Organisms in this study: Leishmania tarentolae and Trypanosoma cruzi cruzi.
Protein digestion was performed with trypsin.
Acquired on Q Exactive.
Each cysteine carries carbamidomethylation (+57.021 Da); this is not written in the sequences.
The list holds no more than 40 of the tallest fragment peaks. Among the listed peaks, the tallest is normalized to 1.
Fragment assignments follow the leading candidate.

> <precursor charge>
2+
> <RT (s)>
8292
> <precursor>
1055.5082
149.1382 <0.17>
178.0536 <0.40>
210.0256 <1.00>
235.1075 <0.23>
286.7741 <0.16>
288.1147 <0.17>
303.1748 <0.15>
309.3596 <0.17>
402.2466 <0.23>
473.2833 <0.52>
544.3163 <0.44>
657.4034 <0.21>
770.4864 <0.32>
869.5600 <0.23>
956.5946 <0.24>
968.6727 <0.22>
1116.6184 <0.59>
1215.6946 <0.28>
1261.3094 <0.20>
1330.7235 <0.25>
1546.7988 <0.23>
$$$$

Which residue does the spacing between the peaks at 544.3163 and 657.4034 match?
Taking the difference yields 113.0871, in agreement with leucine or isoleucine (L/I), residue mass 113.0841.

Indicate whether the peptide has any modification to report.
Nope.

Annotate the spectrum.
* 288.1147 = b3
* 303.1748 = y2
* 402.2466 = y3
* 473.2833 = y4
* 544.3163 = y5
* 657.4034 = y6
* 770.4864 = y7
* 869.5600 = y8
* 956.5946 = y9
* 1116.6184 = y10
* 1215.6946 = y11
* 1330.7235 = y12
* 1546.7988 = y14

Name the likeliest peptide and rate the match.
{"ATDFEDTDVCSVLLAAVQR": "99%"}

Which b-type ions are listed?
b3.

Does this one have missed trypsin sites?
No site was missed.